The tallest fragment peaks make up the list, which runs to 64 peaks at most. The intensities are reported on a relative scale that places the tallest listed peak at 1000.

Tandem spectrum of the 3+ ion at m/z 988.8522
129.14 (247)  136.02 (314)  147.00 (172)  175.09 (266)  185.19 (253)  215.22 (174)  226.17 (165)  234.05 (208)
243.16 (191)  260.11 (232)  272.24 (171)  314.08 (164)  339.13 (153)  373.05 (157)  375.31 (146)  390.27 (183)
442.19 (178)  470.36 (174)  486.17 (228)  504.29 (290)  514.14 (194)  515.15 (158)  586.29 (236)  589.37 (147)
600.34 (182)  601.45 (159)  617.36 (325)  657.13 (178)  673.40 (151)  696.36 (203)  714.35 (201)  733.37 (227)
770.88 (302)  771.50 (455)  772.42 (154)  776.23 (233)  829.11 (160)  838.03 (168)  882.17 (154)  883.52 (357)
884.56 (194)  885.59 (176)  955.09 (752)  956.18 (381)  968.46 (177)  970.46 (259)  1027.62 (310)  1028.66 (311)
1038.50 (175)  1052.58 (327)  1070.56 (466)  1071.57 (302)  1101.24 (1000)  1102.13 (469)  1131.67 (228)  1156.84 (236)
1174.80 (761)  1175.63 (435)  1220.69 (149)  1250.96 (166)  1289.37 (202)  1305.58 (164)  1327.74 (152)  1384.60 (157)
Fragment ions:
m/z 175.09: y(1)
m/z 185.19: b(2)
m/z 314.08: b(3)
m/z 514.14: b(5)
m/z 600.34: y(6)
m/z 696.36: b(7)-H2O
m/z 714.35: b(7)
m/z 770.88: y(16)^2+
m/z 883.52: y(9)
m/z 884.56: y(9) M+1
m/z 955.09: y(20)^2+
m/z 970.46: y(10)
m/z 1027.62: y(11)
m/z 1038.50: b(10)-H2O
m/z 1174.80: y(12)
m/z 1175.63: y(12) M+1
Candidates, best first:
- ALEEALSIQTPPSSPPTAFGSPEGAGALLR | 0.99
Mods: none | Chemical formula: C131H210N34O44 | Share of listed intensity explained: 31% | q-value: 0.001 | Protein: TNFAIP3-interacting protein 1 (TNIP1, Q15025) | Protein positions: 422-451 | Observed mass: 2963.535 Da

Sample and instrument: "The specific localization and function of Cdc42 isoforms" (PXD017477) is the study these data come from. The sample was taken from Homo sapiens. Sample conditions: strain: HEK; material: cell lysate; extract: GFP-Trap immunoprecipitation, on-bead trypsin/LysC digest; time: 2 days after transfection. Protease: trypsin. Peptides were fragmented with HCD and the spectra were recorded on Orbitrap Fusion. Low-resolution MS/MS; allow 0.5 m/z on fragment masses.